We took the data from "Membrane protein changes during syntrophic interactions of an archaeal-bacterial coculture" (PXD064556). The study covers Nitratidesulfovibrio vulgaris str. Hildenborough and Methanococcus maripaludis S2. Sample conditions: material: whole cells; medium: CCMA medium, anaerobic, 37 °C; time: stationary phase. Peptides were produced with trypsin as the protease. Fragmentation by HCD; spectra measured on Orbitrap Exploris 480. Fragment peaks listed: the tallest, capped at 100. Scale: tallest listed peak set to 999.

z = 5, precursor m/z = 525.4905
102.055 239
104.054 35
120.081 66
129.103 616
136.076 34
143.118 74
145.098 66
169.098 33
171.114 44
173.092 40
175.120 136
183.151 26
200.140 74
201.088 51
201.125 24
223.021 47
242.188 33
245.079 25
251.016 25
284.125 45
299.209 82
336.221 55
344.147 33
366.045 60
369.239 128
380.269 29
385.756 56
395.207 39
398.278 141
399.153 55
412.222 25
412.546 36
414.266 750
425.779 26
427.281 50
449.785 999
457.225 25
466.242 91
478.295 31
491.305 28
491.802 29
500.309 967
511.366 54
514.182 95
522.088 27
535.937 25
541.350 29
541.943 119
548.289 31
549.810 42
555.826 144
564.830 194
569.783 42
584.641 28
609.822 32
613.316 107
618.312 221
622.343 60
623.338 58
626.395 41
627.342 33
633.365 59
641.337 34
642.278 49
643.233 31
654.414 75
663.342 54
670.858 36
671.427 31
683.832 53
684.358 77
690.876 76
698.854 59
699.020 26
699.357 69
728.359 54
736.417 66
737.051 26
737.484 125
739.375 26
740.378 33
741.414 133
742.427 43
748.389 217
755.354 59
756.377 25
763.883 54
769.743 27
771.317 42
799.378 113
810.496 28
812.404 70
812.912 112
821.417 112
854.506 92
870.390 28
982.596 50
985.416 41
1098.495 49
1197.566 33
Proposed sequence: VAKVLDDIKPADDDETAGVNIIRR
Estimated confidence: confident, 99%
Alternatives: none in contention
PTMs: none | Intensity explained: 62% | Bonds covered: 17 of 23 | Protein's organism: Nitratidesulfovibrio vulgaris | Neutral mass: 2622.416 Da
Assigned peaks: 175.120 [y1] | 336.221 [y5(2+)] | 385.756 [y6(2+)] | 414.266 [y7(2+)] | 449.785 [y8(2+)] | 500.309 [y9(2+)] | 564.830 [y10(2+)] | 622.343 [y11(2+)] | 821.417 [y15(2+)] | 171.114 [b2] | 299.209 [b3] | 398.278 [b4] | 511.366 [b5] | 626.395 [b6] | 741.414 [b7] | 854.506 [b8] | 982.596 [b9] | 491.802 [b9(2+)] | 633.365 [b12(2+)] | 690.876 [b13(2+)] | 748.389 [b14(2+)] | 812.912 [b15(2+)] | 427.281 [y3-17] | 810.496 [y7-17] | 491.305 [y9-18(2+)] | 555.826 [y10-18(2+)] | 670.858 [y12-18(2+)] | 763.883 [y14-18(2+)] | 812.404 [y15-18(2+)] | 380.269 [b4-18] | 143.118 [a2] | 522.088 [precursor-17(5+)] | 145.098 [int. TA-28] | 169.098 [int. PA] | 173.092 [int. TA] | 200.140 [int. AK] | 242.188 [int. IK] | 245.079 [int. DE] | 284.125 [int. PAD] | 344.147 [int. LDD] | 399.153 [int. PADD] | 412.222 [int. KPAD] | 514.182 [int. PADDD] | 102.055 [imm. E]